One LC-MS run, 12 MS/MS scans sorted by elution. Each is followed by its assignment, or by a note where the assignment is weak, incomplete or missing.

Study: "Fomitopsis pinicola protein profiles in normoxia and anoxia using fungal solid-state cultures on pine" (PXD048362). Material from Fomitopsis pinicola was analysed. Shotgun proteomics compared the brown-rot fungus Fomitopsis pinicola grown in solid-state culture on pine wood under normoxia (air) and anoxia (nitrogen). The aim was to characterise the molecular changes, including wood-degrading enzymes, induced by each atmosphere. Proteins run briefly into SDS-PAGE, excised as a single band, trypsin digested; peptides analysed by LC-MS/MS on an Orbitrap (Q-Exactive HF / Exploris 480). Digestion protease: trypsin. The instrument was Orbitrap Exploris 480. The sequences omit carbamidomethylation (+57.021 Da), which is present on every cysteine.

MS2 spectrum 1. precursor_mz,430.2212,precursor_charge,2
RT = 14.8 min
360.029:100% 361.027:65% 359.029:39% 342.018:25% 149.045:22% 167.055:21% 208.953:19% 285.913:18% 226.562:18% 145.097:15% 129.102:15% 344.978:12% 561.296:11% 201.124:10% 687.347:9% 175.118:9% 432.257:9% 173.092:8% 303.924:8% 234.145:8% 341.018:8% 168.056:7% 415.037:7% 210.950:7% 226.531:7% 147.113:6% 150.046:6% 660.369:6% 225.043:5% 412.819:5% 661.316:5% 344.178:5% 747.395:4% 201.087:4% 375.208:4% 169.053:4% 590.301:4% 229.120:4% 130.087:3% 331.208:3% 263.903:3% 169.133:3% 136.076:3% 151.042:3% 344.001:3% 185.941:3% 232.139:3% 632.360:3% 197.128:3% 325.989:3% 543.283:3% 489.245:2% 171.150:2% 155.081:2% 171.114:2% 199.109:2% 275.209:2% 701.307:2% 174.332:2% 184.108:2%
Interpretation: TAPTNPMK
Probability: 90%
Mods: none
Monoisotopic mass: 858.4269 Da
Fragment matches:
y1 +K: 147.113
y3 +PM: 375.208
y4 +N: 489.245
y5 +T: 590.301
y6 +P: 687.347
y6^2+: 344.178
b2 +TA: 173.092
y1-H2O: 129.102
y1-NH3: 130.087
b2-H2O: 155.081
a2: 145.097

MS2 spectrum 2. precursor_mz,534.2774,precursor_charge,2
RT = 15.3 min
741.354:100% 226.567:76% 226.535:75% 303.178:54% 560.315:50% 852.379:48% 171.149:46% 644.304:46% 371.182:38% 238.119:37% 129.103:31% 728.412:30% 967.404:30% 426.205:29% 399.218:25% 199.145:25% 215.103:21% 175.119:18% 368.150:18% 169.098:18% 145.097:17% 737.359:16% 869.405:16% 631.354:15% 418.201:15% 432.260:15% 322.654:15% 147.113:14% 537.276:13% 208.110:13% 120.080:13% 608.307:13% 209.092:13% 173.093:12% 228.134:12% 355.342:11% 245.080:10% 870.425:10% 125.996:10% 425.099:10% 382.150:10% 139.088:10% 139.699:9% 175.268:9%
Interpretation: VVQPPEDQR
Probability: 99%
Mods: none
Monoisotopic mass: 1066.5407 Da
Fragment matches:
y1 +R: 175.119
y2 +Q: 303.178
y3 +D: 418.201
y5 +PE: 644.304
y5^2+: 322.654
y6 +P: 741.354
y6^2+: 371.182
y7 +Q: 869.405
b2 +VV: 199.145
y7-NH3: 852.379
y7-H2O^2+: 426.205
a2: 171.149
VQ internal: 228.134
ED internal: 245.080

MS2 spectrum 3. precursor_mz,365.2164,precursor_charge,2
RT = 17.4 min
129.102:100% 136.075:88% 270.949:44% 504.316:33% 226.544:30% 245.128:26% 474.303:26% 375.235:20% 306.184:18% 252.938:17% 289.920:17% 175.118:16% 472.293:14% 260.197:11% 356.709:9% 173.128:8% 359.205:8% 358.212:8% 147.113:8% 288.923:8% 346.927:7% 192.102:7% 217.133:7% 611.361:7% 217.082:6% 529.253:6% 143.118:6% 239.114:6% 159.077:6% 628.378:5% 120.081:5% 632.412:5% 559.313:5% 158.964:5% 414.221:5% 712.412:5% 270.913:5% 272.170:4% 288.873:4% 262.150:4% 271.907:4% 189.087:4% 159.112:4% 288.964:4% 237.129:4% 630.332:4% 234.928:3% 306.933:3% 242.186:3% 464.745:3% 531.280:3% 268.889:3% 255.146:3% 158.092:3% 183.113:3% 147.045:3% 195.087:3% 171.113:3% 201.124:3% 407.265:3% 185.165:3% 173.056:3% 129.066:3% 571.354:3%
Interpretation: TGVISPR
Probability: 90%
Mods: none
Monoisotopic mass: 728.4181 Da
Fragment matches:
y1 +R: 175.118
y2 +P: 272.170
y3 +S: 359.205
y4 +I: 472.293
y5 +V: 571.354
y6 +G: 628.378
b2 +TG: 159.077
y1-NH3: 158.092
y2-NH3: 255.146
y6-NH3: 611.361
y6-NH3^2+: 306.184
precursor-NH3^2+: 356.709

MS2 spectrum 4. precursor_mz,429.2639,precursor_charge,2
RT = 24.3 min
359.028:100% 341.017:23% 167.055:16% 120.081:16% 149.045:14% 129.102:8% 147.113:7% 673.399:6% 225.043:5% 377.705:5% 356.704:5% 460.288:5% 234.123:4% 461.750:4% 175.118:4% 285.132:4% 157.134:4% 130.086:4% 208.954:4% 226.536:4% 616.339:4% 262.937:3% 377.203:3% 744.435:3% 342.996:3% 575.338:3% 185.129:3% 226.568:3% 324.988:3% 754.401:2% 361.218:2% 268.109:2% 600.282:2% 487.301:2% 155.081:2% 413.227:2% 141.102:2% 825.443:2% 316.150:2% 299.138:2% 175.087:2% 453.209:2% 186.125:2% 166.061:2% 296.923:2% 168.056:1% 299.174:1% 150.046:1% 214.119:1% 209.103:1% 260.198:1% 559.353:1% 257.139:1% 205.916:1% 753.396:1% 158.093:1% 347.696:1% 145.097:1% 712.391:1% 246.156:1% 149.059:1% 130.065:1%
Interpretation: LANVVVSR
Probability: 90%
Mods: none
Monoisotopic mass: 856.5131 Da
Fragment matches:
y1 +R: 175.118
y3 +VS: 361.218
y4 +V: 460.288
y5 +V: 559.353
y6 +N: 673.399
y7 +A: 744.435
b2 +LA: 185.129
b3 +N: 299.174
y1-NH3: 158.093
a2: 157.134

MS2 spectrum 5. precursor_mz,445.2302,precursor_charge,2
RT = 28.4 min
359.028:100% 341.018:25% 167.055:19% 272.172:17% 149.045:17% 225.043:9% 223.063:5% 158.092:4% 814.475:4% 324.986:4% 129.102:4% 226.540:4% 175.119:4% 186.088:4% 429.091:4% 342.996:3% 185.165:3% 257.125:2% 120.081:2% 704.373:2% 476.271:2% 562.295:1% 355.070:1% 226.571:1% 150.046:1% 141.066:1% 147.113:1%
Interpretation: NAAVFDPR
Probability: 90%
Mods: none
Monoisotopic mass: 888.4454 Da
Fragment matches:
y1 +R: 175.119
y2 +P: 272.172
y6: 704.373
b2 +NA: 186.088
b3 +A: 257.125
a2: 158.092
Imm-F: 120.081

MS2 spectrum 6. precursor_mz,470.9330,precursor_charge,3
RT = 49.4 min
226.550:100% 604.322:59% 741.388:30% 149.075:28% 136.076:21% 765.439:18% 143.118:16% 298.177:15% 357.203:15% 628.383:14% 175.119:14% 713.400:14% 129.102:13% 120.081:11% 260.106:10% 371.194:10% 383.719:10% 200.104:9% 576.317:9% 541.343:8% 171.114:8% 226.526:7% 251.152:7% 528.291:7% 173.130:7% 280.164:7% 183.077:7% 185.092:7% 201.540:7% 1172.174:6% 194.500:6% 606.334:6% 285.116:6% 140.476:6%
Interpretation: AQYAVLHSLGVPR
Probability: 90%
Mods: none
Monoisotopic mass: 1409.7779 Da
Fragment matches:
y1 +R: 175.119
y5: 541.343
y6 +S: 628.383
y7 +H: 765.439
b2 +AQ: 200.104
b2-NH3: 183.077
Imm-Y: 136.076

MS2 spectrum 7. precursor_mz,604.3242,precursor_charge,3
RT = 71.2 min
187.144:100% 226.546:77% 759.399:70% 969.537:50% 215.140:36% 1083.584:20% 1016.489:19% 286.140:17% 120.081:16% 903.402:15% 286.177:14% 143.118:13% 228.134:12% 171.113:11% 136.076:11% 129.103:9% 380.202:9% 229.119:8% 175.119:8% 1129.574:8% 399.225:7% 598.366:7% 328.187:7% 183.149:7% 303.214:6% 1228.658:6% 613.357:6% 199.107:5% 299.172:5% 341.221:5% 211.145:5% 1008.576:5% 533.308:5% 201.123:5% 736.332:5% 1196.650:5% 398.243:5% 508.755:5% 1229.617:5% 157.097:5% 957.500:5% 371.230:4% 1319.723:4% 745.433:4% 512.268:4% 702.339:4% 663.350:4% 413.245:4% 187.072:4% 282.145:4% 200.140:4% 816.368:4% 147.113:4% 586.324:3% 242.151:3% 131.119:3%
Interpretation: VGQGLQVILSNFNHER
Probability: 90%
Mods: none
Monoisotopic mass: 1809.9486 Da
Fragment matches:
y1 +R: 175.119
y5: 702.339
y6 +N: 816.368
y7 +S: 903.402
y8 +L: 1016.489
y8^2+: 508.755
y9 +I: 1129.574
y10 +V: 1228.658
b2 +VG: 157.097
a2: 129.103
Imm-F: 120.081
Probable co-eluting peptide: TLAVDLLNPLPETEKR/3 at m/z 603.68, with b2 215.140, b3 286.177, y2 303.214, b6 613.357, y6 759.399, y8 969.537, y9 1083.584

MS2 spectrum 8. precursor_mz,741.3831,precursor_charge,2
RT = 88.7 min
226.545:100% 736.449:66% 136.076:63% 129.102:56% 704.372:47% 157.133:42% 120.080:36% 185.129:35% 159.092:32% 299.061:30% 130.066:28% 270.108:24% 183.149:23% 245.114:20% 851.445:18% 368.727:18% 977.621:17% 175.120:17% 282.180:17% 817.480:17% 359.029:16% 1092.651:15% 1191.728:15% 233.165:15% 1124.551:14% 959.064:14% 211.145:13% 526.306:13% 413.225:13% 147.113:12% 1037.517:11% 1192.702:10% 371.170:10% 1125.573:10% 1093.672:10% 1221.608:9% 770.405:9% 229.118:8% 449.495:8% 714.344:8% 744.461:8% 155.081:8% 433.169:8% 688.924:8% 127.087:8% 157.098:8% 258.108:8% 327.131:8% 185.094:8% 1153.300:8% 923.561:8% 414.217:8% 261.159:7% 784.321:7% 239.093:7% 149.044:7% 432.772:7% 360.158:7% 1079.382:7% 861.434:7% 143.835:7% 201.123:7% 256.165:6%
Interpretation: FLPSWFPGAGFQK
Probability: 99%
Mods: none
Monoisotopic mass: 1480.7503 Da
Fragment matches:
y1 +K: 147.113
y7: 704.372
y8 +F: 851.445
y9 +W: 1037.517
y10 +S: 1124.551
y11 +P: 1221.608
b2 +FL: 261.159
y1-H2O: 129.102
a2: 233.165
Imm-F: 120.080
Imm-W: 159.092

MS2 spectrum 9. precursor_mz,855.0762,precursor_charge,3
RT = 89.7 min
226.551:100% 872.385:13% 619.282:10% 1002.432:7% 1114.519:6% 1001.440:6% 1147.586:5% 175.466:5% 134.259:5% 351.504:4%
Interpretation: CTIKNETQFDVLLEGSFFDSGR
Probability: 60%
Fragment matches:
y8: 872.385
y9 +E: 1001.440
y10 +L: 1114.519
b10^2+: 619.282

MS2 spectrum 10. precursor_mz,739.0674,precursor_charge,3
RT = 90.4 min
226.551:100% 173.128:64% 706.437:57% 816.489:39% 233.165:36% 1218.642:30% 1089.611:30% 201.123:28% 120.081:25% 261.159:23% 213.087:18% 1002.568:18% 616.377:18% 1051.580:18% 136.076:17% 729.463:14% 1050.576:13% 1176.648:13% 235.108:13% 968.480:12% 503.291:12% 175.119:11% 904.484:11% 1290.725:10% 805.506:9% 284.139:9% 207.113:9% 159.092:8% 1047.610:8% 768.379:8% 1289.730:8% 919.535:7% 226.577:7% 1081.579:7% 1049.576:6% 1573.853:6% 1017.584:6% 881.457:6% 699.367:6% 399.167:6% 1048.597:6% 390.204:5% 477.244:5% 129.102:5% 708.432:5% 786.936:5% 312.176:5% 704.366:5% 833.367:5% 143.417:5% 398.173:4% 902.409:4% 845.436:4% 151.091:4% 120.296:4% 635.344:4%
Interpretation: TVLDVDPWLEQNVPAIIHR
Probability: 99%
Mods: none
Monoisotopic mass: 2214.1797 Da
Fragment matches:
y1 +R: 175.119
y2 +H: 312.176
y6: 706.437
y7 +V: 805.506
y9 +QN: 1047.610
y10 +E: 1176.648
y11 +L: 1289.730
y13^2+ +PW: 786.936
b2 +TV: 201.123
a2: 173.128
DPW internal: 399.167
Imm-W: 159.092
y11 isotope: 1290.725
Probable co-eluting peptide: FLESWSLLTQVR/2 at m/z 739.90, with b2 261.159, b3 390.204, y4 503.291, y5 616.377, y6 729.463, y7 816.489, y8 1002.568, y9 1089.611, y10 1218.642

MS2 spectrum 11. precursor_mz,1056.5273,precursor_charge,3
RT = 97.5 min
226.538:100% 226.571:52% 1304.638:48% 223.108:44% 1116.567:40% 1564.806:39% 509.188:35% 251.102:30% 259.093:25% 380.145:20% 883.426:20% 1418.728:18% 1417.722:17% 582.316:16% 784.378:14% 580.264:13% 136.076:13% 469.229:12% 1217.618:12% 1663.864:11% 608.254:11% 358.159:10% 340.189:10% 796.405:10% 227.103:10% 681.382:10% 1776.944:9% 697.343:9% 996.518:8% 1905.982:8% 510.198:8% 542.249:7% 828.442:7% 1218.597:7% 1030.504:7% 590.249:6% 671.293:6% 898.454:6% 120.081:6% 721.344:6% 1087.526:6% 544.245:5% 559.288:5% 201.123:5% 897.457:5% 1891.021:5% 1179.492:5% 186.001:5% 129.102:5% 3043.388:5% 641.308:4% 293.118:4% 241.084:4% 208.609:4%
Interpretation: SYEEVLSDPEIELVFISTPSETHYALAK
Probability: 90%
Mods: none
Monoisotopic mass: 3166.5598 Da
Fragment matches:
y10: 1116.567
y11 +T: 1217.618
y12 +S: 1304.638
y13 +I: 1417.722
y14 +F: 1564.806
y15 +V: 1663.864
y16 +L: 1776.944
y17 +E: 1905.982
b2 +SY: 251.102
b3 +E: 380.145
b4 +E: 509.188
b5 +V: 608.254
b6 +L: 721.344
y1-H2O: 129.102
y2-NH3: 201.123
b5-H2O: 590.249
a2: 223.108
a5: 580.264
PE internal: 227.103
EE internal: 259.093
PEI internal: 340.189
EEV internal: 358.159
PEIE internal: 469.229
PEIEL internal: 582.316
PEIELV internal: 681.382
Imm-F: 120.081
Imm-Y: 136.076
y13 isotope: 1418.728

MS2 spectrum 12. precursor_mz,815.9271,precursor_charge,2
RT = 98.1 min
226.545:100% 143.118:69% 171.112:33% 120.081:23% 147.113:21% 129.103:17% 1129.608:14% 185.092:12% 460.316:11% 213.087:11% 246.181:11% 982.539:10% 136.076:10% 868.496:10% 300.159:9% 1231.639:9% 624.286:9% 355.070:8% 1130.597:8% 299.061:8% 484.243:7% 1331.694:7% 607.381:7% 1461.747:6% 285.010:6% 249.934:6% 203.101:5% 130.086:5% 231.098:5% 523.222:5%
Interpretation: GIETTFNNFFTLVK
Probability: 99%
Mods: none
Monoisotopic mass: 1629.8403 Da
Fragment matches:
y1 +K: 147.113
y2 +V: 246.181
y4 +TL: 460.316
y5 +F: 607.381
y7 +NF: 868.496
y8 +N: 982.539
y9 +F: 1129.608
y11 +TT: 1331.694
b2 +GI: 171.112
b3 +E: 300.159
y1-H2O: 129.103
y1-NH3: 130.086
b5-H2O: 484.243
a2: 143.118
TT-H2O internal: 185.092
TT internal: 203.101
ET-H2O internal: 213.087
ET internal: 231.098
Imm-F: 120.081